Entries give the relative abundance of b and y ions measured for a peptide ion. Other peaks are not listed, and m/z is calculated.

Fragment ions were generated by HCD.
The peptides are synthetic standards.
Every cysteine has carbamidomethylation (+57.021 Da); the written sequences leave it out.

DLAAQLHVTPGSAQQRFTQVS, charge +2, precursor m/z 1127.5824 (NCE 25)
[749.394 667] b7
[848.462 1000] b8
[949.510 667] b9
[1025.527 333] b19++
[1070.069 333] y20++
[1075.061 1000] b20++
[1305.655 667] y12
[1406.702 333] y13

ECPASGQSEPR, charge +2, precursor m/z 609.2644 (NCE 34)
[175.119 20] y1
[272.172 230] y2
[290.081 190] b2
[401.214 20] y3
[464.728 380] y9++
[488.246 70] y4
[544.743 30] y10++
[616.305 40] y5
[673.326 190] y6
[760.358 420] y7
[831.396 200] y8
[928.448 1000] y9

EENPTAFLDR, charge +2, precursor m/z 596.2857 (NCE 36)
[175.119 540] y1
[259.092 220] b2
[290.146 130] y2
[373.135 30] b3
[403.230 220] y3
[410.222 210] y7++
[550.298 490] y4
[621.336 550] y5
[722.383 460] y6
[819.436 1000] y7
[933.479 270] y8
[1062.521 10] y9

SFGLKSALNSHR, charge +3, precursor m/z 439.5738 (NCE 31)
[156.593 40] y2++
[175.119 340] y1
[200.109 80] y3++
[235.108 260] b2
[257.130 70] y4++
[292.129 180] b3
[312.178 160] y2
[313.672 50] y5++
[349.191 10] y6++
[392.707 50] y7++
[399.210 470] y3
[405.213 70] b4
[456.754 540] y8++
[513.253 850] y4
[533.308 270] b5
[541.807 910] y10++
[571.801 10] b11++
[615.341 170] y11++
[620.340 60] b6
[626.337 300] y5
[691.377 200] b7
[697.374 330] y6
[784.406 1000] y7
[804.461 60] b8
[912.501 160] y8

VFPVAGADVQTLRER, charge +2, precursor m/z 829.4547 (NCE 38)
[175.119 210] y1
[247.144 210] b2
[304.162 60] y2
[344.197 110] b3
[451.264 470] y7++
[460.263 20] y3
[508.778 30] y8++
[544.296 20] y9++
[572.807 60] y10++
[608.326 130] y11++
[657.860 50] y12++
[674.394 30] y5
[706.386 1000] y13++
[757.388 10] b8
[779.920 230] y14++
[802.453 40] y6
[901.521 170] y7
[1016.548 40] y8
[1085.563 10] b11
[1087.585 20] y9
[1144.607 110] y10
[1215.644 140] y11
[1314.712 50] y12
[1411.765 90] y13
[1483.790 10] b14

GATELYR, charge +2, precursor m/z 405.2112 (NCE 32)
[129.066 140] b2
[175.119 310] y1
[230.114 60] b3
[338.182 380] y2
[451.266 1000] y3
[580.309 650] y4
[681.357 480] y5

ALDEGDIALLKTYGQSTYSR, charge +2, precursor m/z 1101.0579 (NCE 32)
[175.119 120] y1
[185.128 120] b2
[262.151 30] y2
[300.155 180] b3
[429.198 50] b4
[486.219 110] b5
[526.262 40] y4
[601.246 450] b6
[613.294 60] y5
[714.330 240] b7
[741.353 60] y6
[744.396 180] y13++
[785.368 340] b8
[798.374 360] y7
[800.938 260] y14++
[886.963 160] y16++
[898.452 300] b9
[951.484 400] y17++
[961.437 360] y8
[1008.997 180] y18++
[1011.536 50] b10
[1062.485 1000] y9
[1190.580 840] y10
[1240.678 60] b12
[1303.664 570] y11
[1416.748 290] y12
[1487.785 360] y13

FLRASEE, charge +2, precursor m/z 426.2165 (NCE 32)
[148.060 660] y1
[261.160 60] b2
[277.103 10] y2
[288.169 20] b5++
[352.690 10] b6++
[417.261 240] b3
[488.298 100] b4
[575.330 470] b5
[591.273 640] y5
[704.373 1000] b6